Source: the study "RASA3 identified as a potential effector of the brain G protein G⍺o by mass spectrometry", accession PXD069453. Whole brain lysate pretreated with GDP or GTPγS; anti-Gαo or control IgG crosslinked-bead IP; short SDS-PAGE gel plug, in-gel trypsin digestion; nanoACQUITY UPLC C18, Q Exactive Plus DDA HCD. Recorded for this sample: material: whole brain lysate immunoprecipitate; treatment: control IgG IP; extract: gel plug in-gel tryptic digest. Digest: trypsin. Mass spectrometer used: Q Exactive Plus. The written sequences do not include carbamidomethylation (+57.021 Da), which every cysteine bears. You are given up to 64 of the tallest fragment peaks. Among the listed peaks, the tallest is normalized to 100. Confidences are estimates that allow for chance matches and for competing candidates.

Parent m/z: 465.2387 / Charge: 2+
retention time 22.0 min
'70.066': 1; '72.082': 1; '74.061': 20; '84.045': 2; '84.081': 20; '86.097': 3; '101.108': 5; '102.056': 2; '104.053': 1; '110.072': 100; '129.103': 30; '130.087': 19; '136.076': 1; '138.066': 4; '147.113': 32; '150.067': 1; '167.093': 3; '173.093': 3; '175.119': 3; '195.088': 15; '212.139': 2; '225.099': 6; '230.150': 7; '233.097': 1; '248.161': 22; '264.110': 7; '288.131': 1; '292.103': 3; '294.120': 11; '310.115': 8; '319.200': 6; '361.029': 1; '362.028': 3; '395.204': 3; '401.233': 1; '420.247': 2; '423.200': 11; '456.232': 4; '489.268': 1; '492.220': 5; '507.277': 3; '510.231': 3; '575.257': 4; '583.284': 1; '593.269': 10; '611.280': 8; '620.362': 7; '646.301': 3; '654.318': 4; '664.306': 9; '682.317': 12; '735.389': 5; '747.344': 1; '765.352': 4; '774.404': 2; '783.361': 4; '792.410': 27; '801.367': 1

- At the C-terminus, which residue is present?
  Residue: lysine (K).

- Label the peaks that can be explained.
  74.061	T immonium
84.081	K-NH3 immonium
86.097	L/I immonium
101.108	K immonium
110.072	H immonium
129.103	y1-H2O+
130.087	y1-NH3+
147.113	y1+
167.093	a2+
173.093	int TA
195.088	b2+
230.150	y2-H2O+
248.161	y2+
292.103	b3-H2O+
310.115	b3+
319.200	y3+
395.204	a4+
420.247	y4+
423.200	b4+
456.232	prec-H2O++
489.268	y5-H2O+
492.220	b5-H2O+
507.277	y5+
510.231	b5+
583.284	a6+
593.269	b6-H2O+
611.280	b6+
620.362	y6+
654.318	a7+
664.306	b7-H2O+
682.317	b7+
735.389	y7+
765.352	b8-H2O+
774.404	y8-H2O+
783.361	b8+
792.410	y8+

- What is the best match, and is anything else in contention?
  {"HGDLSTATK": "99%"}

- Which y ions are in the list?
  y1, y2, y3, y4, y5, y6, y7 and y8.